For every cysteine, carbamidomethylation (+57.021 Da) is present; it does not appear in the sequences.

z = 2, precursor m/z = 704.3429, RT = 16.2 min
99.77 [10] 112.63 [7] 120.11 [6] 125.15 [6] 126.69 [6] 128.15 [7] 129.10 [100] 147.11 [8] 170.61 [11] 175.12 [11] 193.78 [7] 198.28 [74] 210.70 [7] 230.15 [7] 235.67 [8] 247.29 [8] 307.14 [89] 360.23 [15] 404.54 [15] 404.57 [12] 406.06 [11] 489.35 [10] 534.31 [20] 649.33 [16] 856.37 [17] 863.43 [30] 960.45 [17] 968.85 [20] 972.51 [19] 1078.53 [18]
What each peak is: {"147.11": "y1 +K", "307.14": "y2 +C", "534.31": "y4 +KV", "649.33": "y5 +D", "863.43": "y7 +DV", "129.10": "y1-H2O", "856.37": "b8-H2O"}
Proposed peptides:
1. EGETKDVDKVCK, highly likely
Mods: only the fixed ones | Elemental formula: C57H98N16O23S | Precursor error: +0.1 ppm | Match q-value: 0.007 | Residues whose order the peaks leave open: E1-K5, D6-V7, K9-V10

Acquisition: Organism: Schistosoma mansoni. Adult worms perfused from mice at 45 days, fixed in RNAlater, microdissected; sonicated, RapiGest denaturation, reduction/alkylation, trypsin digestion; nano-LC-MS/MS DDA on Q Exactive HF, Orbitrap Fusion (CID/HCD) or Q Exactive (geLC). Conditions of this sample: material: esophageal fragment; time: adult, 45 days after mouse infection. Cleavage enzyme: trypsin.